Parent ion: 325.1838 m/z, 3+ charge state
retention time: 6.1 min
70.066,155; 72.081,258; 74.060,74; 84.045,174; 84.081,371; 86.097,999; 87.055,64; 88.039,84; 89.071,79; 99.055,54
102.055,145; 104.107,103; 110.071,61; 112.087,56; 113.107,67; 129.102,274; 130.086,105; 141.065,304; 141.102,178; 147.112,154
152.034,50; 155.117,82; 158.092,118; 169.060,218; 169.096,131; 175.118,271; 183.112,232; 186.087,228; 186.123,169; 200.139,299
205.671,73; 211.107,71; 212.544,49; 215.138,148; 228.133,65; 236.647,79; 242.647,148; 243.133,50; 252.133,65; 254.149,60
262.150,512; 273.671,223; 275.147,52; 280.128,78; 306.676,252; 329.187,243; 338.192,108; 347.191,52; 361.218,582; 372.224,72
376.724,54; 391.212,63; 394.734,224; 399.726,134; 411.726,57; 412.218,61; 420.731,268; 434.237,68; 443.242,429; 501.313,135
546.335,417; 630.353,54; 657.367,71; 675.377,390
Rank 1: ANLEK(+57.02)VSR - 0.90
Chemical formula: C40H72N14O14 | Monoisotopic mass: 972.5352 Da | Matched intensity: 59% | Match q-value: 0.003 | Protein match: Myosin-6 (Myh6, Q02566) | Species: Mus musculus | Order taken from the database: A1-N2
Matched peaks: 72.081 = Imm-V; 84.045 = Imm-E-18; 86.097 = Imm-L/I; 87.055 = Imm-N; 102.055 = Imm-E; 112.087 = Imm-R-17; 158.092 = a2; 169.060 = b2-17; 175.118 = y1; 186.087 = b2; 200.139 = internal NL-28; 215.138 = internal LE-28; 228.133 = internal NL; 243.133 = internal LE; 262.150 = y2; 273.671 = y4(2+); 329.187 = y5-18(2+); 338.192 = y5(2+); 361.218 = y3; 372.224 = internal K(+57.02)VS; 391.212 = b7-18(2+); 394.734 = y6(2+); 443.242 = y7-17(2+); 546.335 = y4; 657.367 = y5-18; 675.377 = y5

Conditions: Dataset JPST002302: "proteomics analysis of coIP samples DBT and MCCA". organism=Mus musculus. Conditions of this sample: genotype: wild type; treatment: anti-MCCA antibody pull-down. Digestion: trypsin. Instrument used: Q Exactive. Fragmentation used: HCD.